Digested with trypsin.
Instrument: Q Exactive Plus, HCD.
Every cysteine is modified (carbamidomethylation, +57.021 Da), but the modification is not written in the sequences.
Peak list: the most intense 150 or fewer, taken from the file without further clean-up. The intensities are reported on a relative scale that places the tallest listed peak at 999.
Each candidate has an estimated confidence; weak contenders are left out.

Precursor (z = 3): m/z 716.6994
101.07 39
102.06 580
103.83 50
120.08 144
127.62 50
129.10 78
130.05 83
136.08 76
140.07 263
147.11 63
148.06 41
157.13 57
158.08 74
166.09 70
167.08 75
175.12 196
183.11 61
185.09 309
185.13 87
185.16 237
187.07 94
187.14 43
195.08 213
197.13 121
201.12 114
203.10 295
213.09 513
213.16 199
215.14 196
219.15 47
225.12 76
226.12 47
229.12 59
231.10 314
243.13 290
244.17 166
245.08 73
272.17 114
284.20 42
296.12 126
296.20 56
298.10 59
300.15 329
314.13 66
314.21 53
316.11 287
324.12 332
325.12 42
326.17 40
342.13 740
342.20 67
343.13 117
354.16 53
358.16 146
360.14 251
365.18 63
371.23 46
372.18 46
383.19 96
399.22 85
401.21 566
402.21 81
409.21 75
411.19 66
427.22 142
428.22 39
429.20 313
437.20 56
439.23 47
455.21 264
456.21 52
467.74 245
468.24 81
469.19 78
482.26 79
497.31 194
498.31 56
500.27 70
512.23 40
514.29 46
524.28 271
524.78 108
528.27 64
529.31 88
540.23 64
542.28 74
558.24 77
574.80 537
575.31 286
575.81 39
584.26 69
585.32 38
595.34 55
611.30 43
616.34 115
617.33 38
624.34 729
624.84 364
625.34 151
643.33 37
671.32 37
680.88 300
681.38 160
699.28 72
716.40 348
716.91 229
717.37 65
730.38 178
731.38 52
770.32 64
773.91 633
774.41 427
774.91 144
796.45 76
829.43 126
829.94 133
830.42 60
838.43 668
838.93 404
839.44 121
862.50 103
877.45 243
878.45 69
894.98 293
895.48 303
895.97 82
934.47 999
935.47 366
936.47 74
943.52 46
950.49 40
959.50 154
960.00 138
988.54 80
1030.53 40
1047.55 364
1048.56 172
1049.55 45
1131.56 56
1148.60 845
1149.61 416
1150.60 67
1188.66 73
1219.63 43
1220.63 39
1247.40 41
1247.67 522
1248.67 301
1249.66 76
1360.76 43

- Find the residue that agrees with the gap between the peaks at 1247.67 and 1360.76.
  The gap equals 113.09 and corresponds to leucine or isoleucine (L/I), which has a residue mass of 113.08.

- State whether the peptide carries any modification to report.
  No, there is none to report.

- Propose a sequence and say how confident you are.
  1) ETELEDAIVTLGFNSKPER	firm

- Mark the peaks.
  102.06 is a1, 120.08 is Imm-F, 157.13 is internal AI-CO, 175.12 is y1, 183.11 is internal VT-H2O, 185.13 is internal AI, 185.16 is internal IV-CO, 187.07 is internal DA, 187.14 is internal TL-CO, 197.13 is internal TL-H2O, 201.12 is internal VT, 203.10 is a2, 213.09 is b2-H2O, 213.16 is internal IV, 215.14 is internal TL, 225.12 is internal EL-H2O, 231.10 is b2, 243.13 is internal EL, 245.08 is internal ED, 284.20 is internal AIV, 296.20 is internal IVT-H2O, 298.10 is internal EDA-H2O, 300.15 is internal DAI, 314.21 is internal IVT, 316.11 is internal EDA, 342.13 is b3-H2O, 343.13 is b3-H2O isotope, 354.16 is internal ELE-H2O, 358.16 is internal LED, 360.14 is b3, 371.23 is internal VTLG, 372.18 is internal ELE, 399.22 is internal DAIV, 401.21 is y3, 402.21 is y3 isotope, 429.20 is internal LEDA, 439.23 is y7++, 455.21 is b4-H2O, 456.21 is b4-H2O isotope, 467.74 is y8++, 468.24 is y8++ isotope, 524.28 is y9++, 524.78 is y9++ isotope, 529.31 is y4, 574.80 is y10++, 575.31 is y10++ isotope, 575.81 is y10++ 2nd isotope, 584.26 is b5-H2O, 616.34 is y5, 617.33 is y5 isotope, 624.34 is y11++, 624.84 is y11++ isotope, 625.34 is y11++ 2nd isotope, 680.88 is y12++, 681.38 is y12++ isotope, 699.28 is b6-H2O, 730.38 is y6, 731.38 is y6 isotope, 770.32 is b7-H2O, 773.91 is y14++, 774.41 is y14++ isotope, 774.91 is y14++ 2nd isotope, 829.43 is y15-H2O++, 829.94 is y15-H2O++ isotope, 838.43 is y15++, 838.93 is y15++ isotope, 839.44 is y15++ 2nd isotope, 877.45 is y7, 878.45 is y7 isotope, 894.98 is y16++, 895.48 is y16++ isotope, 934.47 is y8, 935.47 is y8 isotope, 936.47 is y8 2nd isotope, 950.49 is y17-H2O++, 959.50 is y17++, 960.00 is y17++ isotope, 1030.53 is y9-NH3, 1047.55 is y9, 1048.56 is y9 isotope, 1148.60 is y10, 1149.61 is y10 isotope, 1150.60 is y10 2nd isotope, 1247.67 is y11, 1248.67 is y11 isotope, 1360.76 is y12

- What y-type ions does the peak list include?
  y1, y3, y4, y5, y6, y7, y8, y9, y10, y11, y12, y14, y15, y16 and y17.